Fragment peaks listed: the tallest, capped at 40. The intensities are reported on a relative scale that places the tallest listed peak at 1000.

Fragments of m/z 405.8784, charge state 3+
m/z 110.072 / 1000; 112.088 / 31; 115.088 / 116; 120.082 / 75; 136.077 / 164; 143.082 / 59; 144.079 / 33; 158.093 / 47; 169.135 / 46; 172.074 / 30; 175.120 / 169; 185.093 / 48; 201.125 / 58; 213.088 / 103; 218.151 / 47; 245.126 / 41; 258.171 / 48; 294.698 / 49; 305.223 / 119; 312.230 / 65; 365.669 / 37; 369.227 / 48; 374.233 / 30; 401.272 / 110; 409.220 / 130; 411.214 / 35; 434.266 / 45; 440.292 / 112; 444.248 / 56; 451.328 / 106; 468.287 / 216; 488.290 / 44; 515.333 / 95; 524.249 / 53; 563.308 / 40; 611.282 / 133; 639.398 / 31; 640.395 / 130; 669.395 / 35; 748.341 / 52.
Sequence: (tmtpro)-YHSDFSR (0.99)
Formula: C48[13C]7H79N13[15N]2O16; Error: +10.6 ppm; Matched intensity: 50%; Cleavages seen: 5 of 6; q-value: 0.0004; Neutral mass: 1214.613 Da; Residues whose order the peaks leave open: F5-S6
Interpreted peaks:
m/z 110.072 / 1000 <imm. H>; 112.088 / 31 <imm. R-NH3>; 115.088 / 116 <none>; 120.082 / 75 <imm. F>; 136.077 / 164 <imm. Y>; 143.082 / 59 <none>; 144.079 / 33 <none>; 158.093 / 47 <y1-NH3>; 169.135 / 46 <none>; 172.074 / 30 <none>; 175.120 / 169 <y1>; 185.093 / 48 <none>; 201.125 / 58 <none>; 213.088 / 103 <none>; 218.151 / 47 <none>; 245.126 / 41 <y2-NH3>; 258.171 / 48 <none>; 294.698 / 49 <none>; 305.223 / 119 <none>; 312.230 / 65 <none>; 365.669 / 37 <y6-H2O 2+>; 369.227 / 48 <none>; 374.233 / 30 <none>; 401.272 / 110 <none>; 409.220 / 130 <y3>; 411.214 / 35 <none>; 434.266 / 45 <none>; 440.292 / 112 <none>; 444.248 / 56 <none>; 451.328 / 106 <none>; 468.287 / 216 <none>; 488.290 / 44 <none>; 515.333 / 95 <none>; 524.249 / 53 <y4>; 563.308 / 40 <none>; 611.282 / 133 <y5>; 639.398 / 31 <none>; 640.395 / 130 <none>; 669.395 / 35 <none>; 748.341 / 52 <y6>.

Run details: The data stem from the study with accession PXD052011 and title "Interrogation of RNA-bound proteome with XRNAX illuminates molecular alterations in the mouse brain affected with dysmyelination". Species of origin: Mus musculus. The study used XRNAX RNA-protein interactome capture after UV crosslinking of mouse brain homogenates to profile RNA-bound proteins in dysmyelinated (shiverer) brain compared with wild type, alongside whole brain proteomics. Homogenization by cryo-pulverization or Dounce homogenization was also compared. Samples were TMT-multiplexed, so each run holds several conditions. Conditions of this sample: material: whole brain. Protein cleavage by trypsin. Spectra were recorded on Q Exactive HF-X using HCD fragmentation.